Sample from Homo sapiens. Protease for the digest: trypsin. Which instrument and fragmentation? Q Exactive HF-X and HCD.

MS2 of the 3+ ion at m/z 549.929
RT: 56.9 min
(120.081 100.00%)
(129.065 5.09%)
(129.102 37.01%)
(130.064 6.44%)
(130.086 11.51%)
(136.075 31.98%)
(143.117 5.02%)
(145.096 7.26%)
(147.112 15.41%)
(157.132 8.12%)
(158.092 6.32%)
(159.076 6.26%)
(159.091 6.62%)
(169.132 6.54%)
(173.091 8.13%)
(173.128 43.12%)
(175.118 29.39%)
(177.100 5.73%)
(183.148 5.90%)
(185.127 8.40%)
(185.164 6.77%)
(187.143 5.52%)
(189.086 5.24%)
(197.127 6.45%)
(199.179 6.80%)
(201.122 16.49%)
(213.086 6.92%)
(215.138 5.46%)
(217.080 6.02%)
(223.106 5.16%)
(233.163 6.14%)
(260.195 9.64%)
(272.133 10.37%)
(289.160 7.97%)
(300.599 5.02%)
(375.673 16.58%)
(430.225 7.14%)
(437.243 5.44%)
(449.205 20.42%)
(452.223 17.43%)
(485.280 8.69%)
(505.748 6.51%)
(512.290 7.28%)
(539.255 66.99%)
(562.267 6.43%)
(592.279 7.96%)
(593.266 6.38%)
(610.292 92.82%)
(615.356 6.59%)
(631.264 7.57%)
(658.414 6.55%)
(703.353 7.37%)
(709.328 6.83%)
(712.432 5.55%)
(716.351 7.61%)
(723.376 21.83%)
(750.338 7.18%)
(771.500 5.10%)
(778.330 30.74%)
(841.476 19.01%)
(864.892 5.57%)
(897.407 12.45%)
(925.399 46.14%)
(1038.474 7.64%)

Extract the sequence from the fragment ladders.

Precursor: m/z 549.929; charge: 3+; neutral mass: 1646.765 Da.

Reading the y ions from the C-terminus, with water plus a proton (19.018) as the start:
y1 175.118: +156.100 = R
y2 289.160: +114.042 = N
y3 452.223: +163.063 = Y
y4 539.255: +87.032 = S
y5 610.292: +71.037 = A
y6 723.376: +113.084 = L/I
The last y ion falls 924.40 short of MH+, which corresponds to a gap, left open

Series: b; read from: N-terminus; start: a proton (1.007):
b2 217.080: +216.073 = a gap that may be D + T, or E + S (this step gives no order)
b? 631.264: +414.184 = a gap, left open
b? 778.330: +147.066 = F
b? 925.399: +147.069 = F
b? 1038.474: +113.075 = L/I

What the steps support is [216.073 Da][414.184 Da]FFLASYNR; they leave the rest open. Leu and Ile weigh the same, so both are written L.

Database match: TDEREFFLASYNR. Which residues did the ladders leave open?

The gap of 216.073 is TD, calculated 216.075.
The gap of 414.184 is ERE, calculated 414.186.
Its calculated mass is 1646.769 Da, and the precursor gives 1646.765.

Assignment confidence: near certain, 99%
Fragment matches: 120.08 [Imm-F] | 136.08 [Imm-Y] | 157.13 [LA-28 internal] | 158.09 [y1-17] | 159.08 [AS internal] | 175.12 [y1] | 185.13 [LA internal] | 189.09 [a2] | 217.08 [b2] | 272.13 [y2-17] | 289.16 [y2] | 452.22 [y3] | 539.26 [y4] | 592.28 [y5-18] | 593.27 [y5-17] | 610.29 [y5] | 631.26 [b5] | 716.35 [y11^2] | 723.38 [y6] | 750.34 [a6] | 778.33 [b6] | 897.41 [a7] | 925.40 [b7] | 1038.47 [b8]